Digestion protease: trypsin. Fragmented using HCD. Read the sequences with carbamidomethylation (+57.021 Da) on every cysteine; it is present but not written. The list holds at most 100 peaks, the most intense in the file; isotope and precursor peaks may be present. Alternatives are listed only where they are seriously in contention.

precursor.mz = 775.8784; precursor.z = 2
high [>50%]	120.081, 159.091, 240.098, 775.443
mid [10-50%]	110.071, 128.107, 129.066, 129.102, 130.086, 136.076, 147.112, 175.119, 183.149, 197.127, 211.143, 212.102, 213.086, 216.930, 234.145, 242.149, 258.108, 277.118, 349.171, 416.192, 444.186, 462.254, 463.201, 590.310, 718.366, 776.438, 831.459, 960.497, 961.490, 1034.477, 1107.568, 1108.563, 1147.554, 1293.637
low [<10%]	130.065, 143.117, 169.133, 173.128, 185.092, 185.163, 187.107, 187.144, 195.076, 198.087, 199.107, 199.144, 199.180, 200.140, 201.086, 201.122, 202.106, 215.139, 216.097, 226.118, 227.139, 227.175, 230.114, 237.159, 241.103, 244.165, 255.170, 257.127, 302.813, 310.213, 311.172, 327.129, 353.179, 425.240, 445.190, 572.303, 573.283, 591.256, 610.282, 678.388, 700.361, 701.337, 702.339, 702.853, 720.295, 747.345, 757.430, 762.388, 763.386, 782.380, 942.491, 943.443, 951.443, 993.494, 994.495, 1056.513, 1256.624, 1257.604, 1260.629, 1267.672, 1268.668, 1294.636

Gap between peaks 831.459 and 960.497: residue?
The observed gap, 129.038, agrees with the residue mass of glutamate (E), 129.043.

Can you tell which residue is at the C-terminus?
K = lysine.

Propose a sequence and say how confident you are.
[+42.0106]-SQWFELQQLDSK
Probability correct: 0.99

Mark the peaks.
120.081 (imm(F)) | 129.102 (y1-H2O) | 130.086 (y1-NH3) | 147.112 (y1) | 159.091 (imm(W)) | 230.114 (a2) | 234.145 (y2) | 240.098 (b2-H2O) | 241.103 (b2-H2O M+1) | 242.149 (int LQ) | 258.108 (b2) | 277.118 (int FE) | 349.171 (y3) | 416.192 (a3) | 444.186 (b3) | 445.190 (b3 M+1) | 462.254 (y4) | 572.303 (y5-H2O) | 573.283 (y5-NH3) | 590.310 (y5) | 591.256 (b4) | 700.361 (y6-H2O) | 701.337 (y6-NH3) | 702.339 (y6-NH3 M+1) | 718.366 (y6) | 720.295 (b5) | 831.459 (y7) | 942.491 (y8-H2O) | 960.497 (y8) | 1107.568 (y9) | 1108.563 (y9 M+1) | 1293.637 (y10) | 1294.636 (y10 M+1)

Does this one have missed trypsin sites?
It has none.

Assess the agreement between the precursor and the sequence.
The calculated value is m/z 775.8779, and the resulting error is +0.6 ppm.

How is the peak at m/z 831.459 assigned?
The peak at m/z 831.459 comes from y7, that is, the last 7 residues (LQQLDSK), charge 1+.

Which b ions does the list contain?
b2, b3, b4 and b5.